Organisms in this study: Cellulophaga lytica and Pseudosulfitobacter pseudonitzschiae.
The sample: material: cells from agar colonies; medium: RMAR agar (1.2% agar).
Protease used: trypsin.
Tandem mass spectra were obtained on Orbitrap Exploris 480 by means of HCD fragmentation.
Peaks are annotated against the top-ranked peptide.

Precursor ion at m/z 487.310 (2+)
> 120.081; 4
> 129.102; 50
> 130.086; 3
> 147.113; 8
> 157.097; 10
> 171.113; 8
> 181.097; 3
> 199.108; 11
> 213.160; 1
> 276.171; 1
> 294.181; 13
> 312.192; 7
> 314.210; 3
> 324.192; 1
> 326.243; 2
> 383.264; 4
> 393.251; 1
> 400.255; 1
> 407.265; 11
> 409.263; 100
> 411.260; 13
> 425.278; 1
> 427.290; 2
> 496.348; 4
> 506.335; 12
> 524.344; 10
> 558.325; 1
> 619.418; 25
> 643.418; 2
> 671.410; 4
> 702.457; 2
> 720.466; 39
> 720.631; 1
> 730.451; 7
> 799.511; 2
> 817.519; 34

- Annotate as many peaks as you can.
  y1 +K 147.113 | y2 +F 294.181 | y3 +L 407.265 | y4 +V 506.335 | y5 +L 619.418 | y6 +T 720.466 | y7 +P 817.519 | y7^2 409.263 | b2 +GV 157.097 | y1-NH3 130.086 | y2-H2O 276.171 | y6-H2O 702.457 | y7-H2O 799.511 | y7-H2O^2 400.255 | a2 129.102 | int(PT-CO) 171.113 | int(PT-H2O) 181.097 | int(PT) 199.108 | int(LV) 213.160 | int(PTL) 312.192 | int(TLV) 314.210 | int(LVL) 326.243 | int(VPTL) 411.260 | int(TLVL) 427.290 | int(PTLVL) 524.344 | int(PTLVLF) 671.410 | F immonium 120.081

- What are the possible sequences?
  GVPTLVLFK
Reliability: firm
Close rivals: none found